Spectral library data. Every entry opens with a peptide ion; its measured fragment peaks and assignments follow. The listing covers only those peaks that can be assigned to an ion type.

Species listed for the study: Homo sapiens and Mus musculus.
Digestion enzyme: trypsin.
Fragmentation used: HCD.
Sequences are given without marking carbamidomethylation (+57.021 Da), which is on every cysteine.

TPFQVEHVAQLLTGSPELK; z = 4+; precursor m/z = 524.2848
110.072: 2563 = Imm-H
120.081: 10000 = Imm-F
129.102: 5770 = y1-H2O
130.086: 2196 = y1-NH3
147.113: 3708 = y1
171.113: 1784 = a2
199.108: 1244 = b2
260.197: 2899 = y2
420.207: 2011 = b7++
469.743: 1666 = b8++
486.297: 2449 = y4
505.265: 2446 = b9++
555.293: 2037 = b5-H2O
569.285: 5673 = b10++
625.828: 1292 = b11++
630.343: 1499 = y6
731.389: 4683 = y7
1009.507: 1341 = b9
1137.561: 1205 = b10
Match probability: 99%

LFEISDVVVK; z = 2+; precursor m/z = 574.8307
120.081: 10000 = Imm-F
129.102: 8403 = y1-H2O
130.086: 1770 = y1-NH3
147.113: 3074 = y1
233.164: 4380 = a2
261.159: 1545 = b2
646.373: 1042 = y6
759.458: 1433 = y7
888.506: 3491 = y8
1035.578: 981 = y9
Match probability: 99%

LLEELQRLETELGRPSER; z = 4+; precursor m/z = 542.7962
175.119: 648 = y1
199.180: 2769 = a2
227.176: 847 = b2
372.177: 127 = int LEE
407.729: 506 = y7++
481.593: 207 = y12+++
488.246: 280 = y4
522.777: 483 = y9++
524.282: 407 = y13+++
538.293: 203 = p-H2O++++
561.977: 876 = y14+++
587.296: 197 = y10++
604.990: 1488 = y15+++
643.836: 251 = y11++
648.004: 10000 = y16+++
684.344: 205 = y6-NH3
685.699: 4363 = y17+++
777.403: 330 = y13-NH3++
833.948: 176 = y14-NH3++
898.463: 163 = y15-NH3++
Match probability: 99%